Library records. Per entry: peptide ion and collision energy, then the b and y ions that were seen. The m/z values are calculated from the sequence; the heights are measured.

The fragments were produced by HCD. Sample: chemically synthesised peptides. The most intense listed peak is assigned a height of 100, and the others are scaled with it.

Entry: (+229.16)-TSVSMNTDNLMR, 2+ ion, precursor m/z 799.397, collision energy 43
175.12 72 y_1
306.16 13 y_2
331.22 33 b_1
418.25 42 b_2
419.24 13 y_3
517.32 34 b_3
533.29 100 y_4
604.35 47 b_4
648.31 7 y_5
735.39 22 b_5
749.36 6 y_6
849.43 19 b_6
863.40 6 y_7
950.48 4 b_7
994.44 5 y_8
1065.51 15 b_8
1081.48 10 y_9
1179.55 9 b_9
1180.54 9 y_10
1267.58 7 y_11

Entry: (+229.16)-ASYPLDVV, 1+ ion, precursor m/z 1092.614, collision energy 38
301.21 41 b_1
388.24 100 b_2
542.32 4 y_5
551.30 56 b_3
648.36 6 b_4
761.44 6 b_5
876.47 37 b_6
975.53 2 b_7

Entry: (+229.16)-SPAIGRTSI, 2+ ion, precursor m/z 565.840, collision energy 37
132.10 8 y_1
219.13 22 y_2
317.20 100 b_1
320.18 5 y_3
406.25 38 b_6++
407.74 4 y_8++
456.78 8 b_7++
476.28 1 y_4
485.29 33 b_3
500.29 18 b_8++
533.30 6 y_5
598.38 18 b_4
646.39 3 y_6
655.40 7 b_5
717.43 3 y_7
814.48 33 y_8

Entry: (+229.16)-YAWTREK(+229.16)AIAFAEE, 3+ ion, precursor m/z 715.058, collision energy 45
148.06 77 y_1
277.10 8 y_2
393.23 80 b_1
454.25 12 b_5++
464.27 100 b_2
518.77 6 b_6++
618.84 17 y_9++
650.35 55 b_3
697.40 61 b_7++
732.92 69 b_8++
747.41 19 y_11++
751.40 23 b_4
789.46 55 b_9++
824.98 24 b_10++
907.50 9 b_5
1036.54 14 b_6

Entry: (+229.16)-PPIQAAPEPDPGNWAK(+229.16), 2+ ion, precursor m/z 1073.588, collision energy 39
327.22 9 b_1
376.28 63 y_1
424.28 4 b_2
447.31 29 y_2
537.36 24 b_3
633.39 16 y_3
665.42 59 b_4
736.46 51 b_5
747.44 9 y_4
804.46 7 y_5
807.49 33 b_6
901.51 100 y_6
1016.54 5 y_7
1033.59 12 b_8
1113.59 8 y_8
1245.67 14 b_10
1339.68 6 y_10
1410.72 3 y_11

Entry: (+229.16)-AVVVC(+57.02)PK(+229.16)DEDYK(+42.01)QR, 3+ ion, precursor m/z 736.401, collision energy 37
175.12 52 y_1
301.21 68 b_1
303.18 9 y_2
400.28 66 b_2
473.28 6 y_3
499.34 76 b_3
598.41 47 b_4
606.88 6 b_7++
636.35 100 y_4
664.39 33 b_8++
725.38 22 y_9++
728.92 8 b_9++
751.37 14 y_5
758.44 26 b_5
786.43 68 b_10++
805.40 23 y_10++
854.93 14 y_11++
867.96 13 b_11++
880.42 44 y_6
904.46 13 y_12++
953.01 5 b_12++
954.00 18 y_13++
995.44 14 y_7
1017.04 10 b_13++
1449.75 12 y_9

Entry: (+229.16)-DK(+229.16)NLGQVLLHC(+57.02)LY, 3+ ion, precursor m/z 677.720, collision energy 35
182.08 1 y_1
295.17 2 y_2
345.20 2 b_1
408.75 4 b_3++
455.20 3 y_3
465.29 3 b_4++
493.81 3 b_5++
557.83 44 b_6++
592.25 6 y_4
607.37 66 b_7++
663.91 100 b_8++
720.45 58 b_9++
788.98 5 b_10++
1439.90 2 b_9

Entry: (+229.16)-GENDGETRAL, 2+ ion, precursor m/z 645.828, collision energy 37
132.10 5 y_1
203.14 8 y_2
287.19 7 b_1
359.24 2 y_3
416.23 13 b_2
460.29 64 y_4
530.28 8 b_3
544.76 40 b_8++
580.28 8 b_9++
645.30 100 b_4
702.33 17 b_5
761.38 2 y_7
831.37 58 b_6
875.42 11 y_8
932.42 12 b_7
1004.46 3 y_9

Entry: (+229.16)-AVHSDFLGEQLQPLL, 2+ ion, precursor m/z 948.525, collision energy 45
132.10 2 y_1
245.19 21 y_2
301.21 85 b_1
342.24 8 y_3
400.28 100 b_2
500.28 4 b_7++
528.79 6 b_8++
537.33 38 b_3
624.37 8 b_4
739.39 52 b_5
886.46 10 b_6
999.55 2 b_7
1056.57 2 b_8